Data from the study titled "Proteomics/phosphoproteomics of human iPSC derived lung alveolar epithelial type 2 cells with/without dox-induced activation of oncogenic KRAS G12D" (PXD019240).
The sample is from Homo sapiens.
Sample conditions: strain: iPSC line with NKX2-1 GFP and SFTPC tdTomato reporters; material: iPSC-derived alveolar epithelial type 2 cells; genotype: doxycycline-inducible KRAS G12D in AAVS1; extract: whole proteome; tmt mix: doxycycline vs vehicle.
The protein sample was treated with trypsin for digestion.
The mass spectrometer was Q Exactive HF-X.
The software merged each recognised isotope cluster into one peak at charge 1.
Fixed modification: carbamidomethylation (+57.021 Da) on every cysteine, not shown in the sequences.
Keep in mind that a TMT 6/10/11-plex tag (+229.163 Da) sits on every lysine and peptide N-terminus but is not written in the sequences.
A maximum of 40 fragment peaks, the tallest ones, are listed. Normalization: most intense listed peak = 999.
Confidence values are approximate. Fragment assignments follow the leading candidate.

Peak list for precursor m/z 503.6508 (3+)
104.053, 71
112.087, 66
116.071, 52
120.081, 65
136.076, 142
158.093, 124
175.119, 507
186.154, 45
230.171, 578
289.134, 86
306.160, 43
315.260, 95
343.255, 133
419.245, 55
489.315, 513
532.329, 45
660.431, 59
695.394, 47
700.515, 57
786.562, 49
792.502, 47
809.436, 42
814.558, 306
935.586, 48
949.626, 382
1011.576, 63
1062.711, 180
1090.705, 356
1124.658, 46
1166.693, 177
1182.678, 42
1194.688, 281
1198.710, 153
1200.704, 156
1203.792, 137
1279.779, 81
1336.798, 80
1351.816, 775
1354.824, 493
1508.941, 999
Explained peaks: prec = 1508.941, whole tag = 230.171, b(4)^2+ = 489.315, y(1) = 175.119, b(5) = 1090.705, b(3) = 814.558, a(5) = 1062.711, y(7) = 1166.693, imm Y = 136.076, b(6) = 1203.792, b(1) = 343.255, y(1)-17 = 158.093, a(1) = 315.260, y(2)-17 = 289.134, imm M = 104.053, imm R-17 = 112.087, b(2) = 700.515, y(3) = 419.245, a(3) = 786.562, y(5) = 695.394, y(4) = 532.329, y(2) = 306.160, y(6) = 809.436
Putative IDs:
- IKNYILMR 99%
Formula: C64[13C]8H123N15[15N]2O15S; Calculated mass: 1507.9314 Da; Matched intensity: 63%; Bonds covered: 7 of 7; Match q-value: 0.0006; Protein: Matrin-3 (MATR3, P43243); Location: 523-530; Stretches of unproven order: none